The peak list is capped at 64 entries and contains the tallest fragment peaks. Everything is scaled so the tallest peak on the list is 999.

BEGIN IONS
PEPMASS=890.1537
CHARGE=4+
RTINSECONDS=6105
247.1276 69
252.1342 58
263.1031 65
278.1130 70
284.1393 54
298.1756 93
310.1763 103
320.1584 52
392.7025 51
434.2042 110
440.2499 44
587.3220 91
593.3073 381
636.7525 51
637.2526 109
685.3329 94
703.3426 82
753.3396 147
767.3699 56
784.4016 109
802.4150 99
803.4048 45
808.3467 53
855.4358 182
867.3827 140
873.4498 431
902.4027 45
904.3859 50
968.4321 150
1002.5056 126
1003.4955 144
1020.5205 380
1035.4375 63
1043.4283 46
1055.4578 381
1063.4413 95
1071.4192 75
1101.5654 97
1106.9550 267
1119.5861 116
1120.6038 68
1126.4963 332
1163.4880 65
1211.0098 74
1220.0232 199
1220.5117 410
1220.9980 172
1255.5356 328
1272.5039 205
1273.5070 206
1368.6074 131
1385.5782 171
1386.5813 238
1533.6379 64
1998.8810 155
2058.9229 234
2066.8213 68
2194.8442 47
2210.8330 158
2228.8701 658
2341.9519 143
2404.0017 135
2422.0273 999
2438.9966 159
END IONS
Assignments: 310.1763 = y2 +YK, 593.3073 = y4 +PW, 753.3396 = y5 +C[Carbamidomethyl], 867.3827 = y6 +N, 968.4321 = y7 +T, 1055.4578 = y8 +S, 1126.4963 = y9 +A, 1255.5356 = y10 +E, 1368.6074 = y11 +L, 1071.4192 = y18(2+), 2228.8701 = y19 +S, 2341.9519 = y20 +I, 2438.9966 = y21 +P, 1220.0232 = y21(2+), 320.1584 = b3 +VGY, 434.2042 = b4 +N, 703.3426 = b7 +PAT, 802.4150 = b8 +V, 873.4498 = b9 +A, 1020.5205 = b10 +F, 1119.5861 = b11 +V, 2058.9229 = b20, 2066.8213 = y17-H2O, 2210.8330 = y19-H2O, 2422.0273 = y21-NH3, 1211.0098 = y21-H2O(2+), 685.3329 = b7-H2O, 784.4016 = b8-H2O, 855.4358 = b9-H2O, 1002.5056 = b10-H2O, 1003.4955 = b10-NH3, 1101.5654 = b11-H2O, 278.1130 = int. YN, 284.1393 = int. PW, 298.1756 = int. PIS, 440.2499 = int. PATVA, 587.3220 = int. PATVAF
Top candidate: VGYNPATVAFVPISGFNGDNMLEASTNC[Carbamidomethyl]PWYK with a potassium ion in place of a proton (+37.956 Da); the site is not settled
Confidence in the match: probable, 90%
Source protein: Elongation factor 1-alpha (TEF, Q09069); Position in protein: 180-211; Organism: Sordaria macrospora; Measured neutral mass: 3556.586 Da

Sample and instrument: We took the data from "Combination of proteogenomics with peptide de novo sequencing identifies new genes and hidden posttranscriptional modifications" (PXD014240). The biological material was derived from Sordaria macrospora. Conditions of this sample: strain: R19027 (wild type); genotype: wild type; genome: PRJNA391581; material: mycelium; time: 7 days; medium: BMM liquid medium; method: trypsin digestion, pH 8. Cleavage enzyme: trypsin.